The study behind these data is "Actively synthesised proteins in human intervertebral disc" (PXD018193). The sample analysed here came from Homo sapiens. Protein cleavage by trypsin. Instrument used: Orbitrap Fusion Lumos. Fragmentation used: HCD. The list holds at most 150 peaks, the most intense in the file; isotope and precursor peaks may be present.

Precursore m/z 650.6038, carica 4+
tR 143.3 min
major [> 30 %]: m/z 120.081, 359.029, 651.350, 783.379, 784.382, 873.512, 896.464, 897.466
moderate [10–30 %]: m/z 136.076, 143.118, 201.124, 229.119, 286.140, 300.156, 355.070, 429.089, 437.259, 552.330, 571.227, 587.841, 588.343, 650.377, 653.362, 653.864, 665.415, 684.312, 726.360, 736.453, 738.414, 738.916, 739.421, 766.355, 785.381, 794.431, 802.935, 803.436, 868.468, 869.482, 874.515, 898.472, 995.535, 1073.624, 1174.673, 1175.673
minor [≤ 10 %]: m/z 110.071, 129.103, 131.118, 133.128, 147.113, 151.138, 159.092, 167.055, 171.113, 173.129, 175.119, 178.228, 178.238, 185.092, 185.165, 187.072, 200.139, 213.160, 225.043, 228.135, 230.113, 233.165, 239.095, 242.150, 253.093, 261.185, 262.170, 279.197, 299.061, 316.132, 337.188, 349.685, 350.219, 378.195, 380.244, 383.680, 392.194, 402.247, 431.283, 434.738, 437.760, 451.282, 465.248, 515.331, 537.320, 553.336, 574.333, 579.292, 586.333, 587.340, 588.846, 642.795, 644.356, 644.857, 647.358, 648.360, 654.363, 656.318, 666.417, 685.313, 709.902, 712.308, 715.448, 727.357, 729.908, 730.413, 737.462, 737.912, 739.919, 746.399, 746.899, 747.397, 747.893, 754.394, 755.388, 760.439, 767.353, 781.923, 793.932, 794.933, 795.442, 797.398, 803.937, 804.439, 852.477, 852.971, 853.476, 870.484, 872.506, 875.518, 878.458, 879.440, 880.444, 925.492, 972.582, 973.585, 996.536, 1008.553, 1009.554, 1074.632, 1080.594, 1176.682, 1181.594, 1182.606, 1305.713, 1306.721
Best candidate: VIHDNFGIVEGLMTTVHAITATQK(+4.03)
Conf.: 99%
PTMs: a SILAC label on K24 | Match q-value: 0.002
Ion assignments: y1 (151.138), y2 (279.197), y3 (380.244), y4 (451.282), y5 (552.330), y6 (665.415), y7 (736.453), y8 (873.512), y8++ (437.259), y9 (972.582), y10 (1073.624), y10++ (537.320), y11 (1174.673), y11++ (587.841), y12 (1305.713), y12++ (653.362), y13++ (709.902), y14++ (738.414), y15++ (802.935), y16++ (852.477), b2 (213.160), b3 (350.219), b4 (465.248), b5 (579.292), b6 (726.360), b7 (783.379), b7++ (392.194), b8 (896.464), b9 (995.535), b11 (1181.594), y1-H2O (133.128), y2-H2O (261.185), y2-NH3 (262.170), y12-H2O++ (644.356), y14-NH3++ (729.908), y15-H2O++ (793.932), y15-NH3++ (794.431), b7-NH3 (766.355), b7-NH3++ (383.680), b8-H2O (878.458), b8-NH3 (879.440), a2 (185.165), a7 (755.388), a8 (868.468), internal GI-CO (143.118), internal GI (171.113), internal TV-CO (173.129), internal EG (187.072), internal TV (201.124), internal VE (229.119), internal TQ (230.113), internal HD (253.093), internal VEG (286.140), internal EGL (300.156), imm(H) (110.071), imm(F) (120.081), y8++ isotope (437.760), y5 isotope (553.336), y11++ isotope (588.343), y11++ 2nd isotope (588.846), y12-H2O++ isotope (644.857), y12++ isotope (653.864), y12++ 2nd isotope (654.363), y6 isotope (666.417), b6 isotope (727.357), y14-NH3++ isotope (730.413), y7 isotope (737.462), y14++ isotope (738.916), y14++ 2nd isotope (739.421), y14++ 3rd isotope (739.919), b7-NH3 isotope (767.353), b7 isotope (784.382), b7 2nd isotope (785.381), y15-NH3++ isotope (794.933), y15++ isotope (803.436), y15++ 2nd isotope (803.937), y15++ 3rd isotope (804.439), y16++ isotope (852.971), y16++ 2nd isotope (853.476), y8 isotope (874.515), y8 2nd isotope (875.518), b8-NH3 isotope (880.444), b8 isotope (897.466), b8 2nd isotope (898.472), y9 isotope (973.585), b9 isotope (996.536), y10 isotope (1074.632), y11 isotope (1175.673), y11 2nd isotope (1176.682), b11 isotope (1182.606), y12 isotope (1306.721)